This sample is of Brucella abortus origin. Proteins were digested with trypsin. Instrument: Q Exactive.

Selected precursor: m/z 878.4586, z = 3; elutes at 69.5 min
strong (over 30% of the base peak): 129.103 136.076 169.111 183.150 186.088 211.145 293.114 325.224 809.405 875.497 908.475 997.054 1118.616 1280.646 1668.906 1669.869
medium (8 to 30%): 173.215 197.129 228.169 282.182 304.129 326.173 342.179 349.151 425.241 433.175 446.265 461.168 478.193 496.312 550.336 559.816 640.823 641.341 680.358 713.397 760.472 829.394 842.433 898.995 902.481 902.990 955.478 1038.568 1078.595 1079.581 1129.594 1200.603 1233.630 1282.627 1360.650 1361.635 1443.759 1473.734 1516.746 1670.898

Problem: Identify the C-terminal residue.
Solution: Lysine (K).

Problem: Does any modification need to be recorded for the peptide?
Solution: Modifications to report: none.

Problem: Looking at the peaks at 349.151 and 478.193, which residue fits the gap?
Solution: They sit 129.042 apart, and that matches glutamate (E) (residue mass 129.043).

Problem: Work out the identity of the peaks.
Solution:
446.265  y4
680.358  y6
809.405  y7
908.475  y8
1118.616  y10
559.816  y10(2+)
1233.630  y11
1443.759  y13
1668.906  y16
898.995  y17(2+)
997.054  y19(2+)
1078.595  y20(2+)
186.088  b2
349.151  b3
478.193  b4
129.103  y1-18
713.397  y13-18(2+)
461.168  b4-17
183.150  internal PL-28
197.129  internal PV
211.145  internal PL
228.169  internal VK
282.182  internal APL
293.114  internal YE
325.224  internal PVK
326.173  internal PLD
425.241  internal DPIV
550.336  internal PVKPGA
136.076  imm Y

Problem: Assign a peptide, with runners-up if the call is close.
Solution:
1. ANYEYPVKPGAPLDPIVESFGELK, probability 0.99

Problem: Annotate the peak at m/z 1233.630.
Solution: The identity of the m/z 1233.630 peak is y11: the last 11 residues (DPIVESFGELK), charge 1+.